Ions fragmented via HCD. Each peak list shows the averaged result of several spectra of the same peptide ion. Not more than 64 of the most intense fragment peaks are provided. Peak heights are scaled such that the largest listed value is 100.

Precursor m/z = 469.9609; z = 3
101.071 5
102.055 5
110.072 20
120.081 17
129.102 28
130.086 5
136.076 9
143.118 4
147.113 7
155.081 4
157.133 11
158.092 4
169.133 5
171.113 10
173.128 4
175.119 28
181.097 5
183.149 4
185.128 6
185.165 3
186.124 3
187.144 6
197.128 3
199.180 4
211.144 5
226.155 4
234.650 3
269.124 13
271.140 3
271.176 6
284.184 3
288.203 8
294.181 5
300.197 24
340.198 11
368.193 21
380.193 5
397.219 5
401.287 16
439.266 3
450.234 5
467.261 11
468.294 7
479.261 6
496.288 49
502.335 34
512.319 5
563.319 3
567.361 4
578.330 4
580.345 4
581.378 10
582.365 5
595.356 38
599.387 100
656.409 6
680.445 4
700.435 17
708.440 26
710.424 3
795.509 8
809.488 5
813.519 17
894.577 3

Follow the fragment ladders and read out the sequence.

Neutral precursor mass: 1406.861 Da, from m/z 469.9609 at charge 3+.

y ions read from the C-terminal end; the starting point is water plus a proton (19.018):
y1 175.119: +156.101 = R
y2 288.203: +113.084 = L/I
y3 401.287: +113.084 = L/I
y4 502.335: +101.048 = T
y5 599.387: +97.052 = P
y6 700.435: +101.048 = T
y7 813.519: +113.084 = L/I
Last y -> MH+ (whole peptide): 594.35 = a gap, not read here

Take a proton (1.007) as the start and read the b series from the N-terminus:
b2 226.155: +225.148 = possibly K + P
b4 397.219: +171.064 = possibly G + N
b5 496.288: +99.069 = V
b6 595.356: +99.068 = V
b7 708.440: +113.084 = L/I
b8 809.488: +101.048 = T

Combined: {225.148}{171.064}VVLTPTLLR. These steps give only the mass of each gap. Leu and Ile weigh the same, so both are written L.

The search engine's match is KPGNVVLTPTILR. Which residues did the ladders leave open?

225.148 Da is KP, whose residues add up to 225.148.
171.064 Da is GN, whose residues add up to 171.064.
Total: 1406.861 Da calculated, 1406.861 Da from the precursor.

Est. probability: 0.99
Peak annotations:
155.081 int PG
158.092 y(1)-NH3
175.119 y(1)
226.155 b(2)
269.124 int PGN
271.140 int GNV
271.176 y(2)-NH3
288.203 y(2)
300.197 y(5)^2
368.193 int PGNV
380.193 b(4)-NH3
397.219 b(4)
401.287 y(3)
467.261 int PGNVV
468.294 a(5)
479.261 b(5)-NH3
496.288 b(5)
502.335 y(4)
567.361 a(6)
578.330 b(6)-NH3
580.345 int PGNVVL
581.378 y(5)-H2O
582.365 y(5)-NH3
595.356 b(6)
599.387 y(5)
680.445 a(7)
700.435 y(6)
708.440 b(7)
795.509 y(7)-H2O
809.488 b(8)
813.519 y(7)
894.577 y(8)-H2O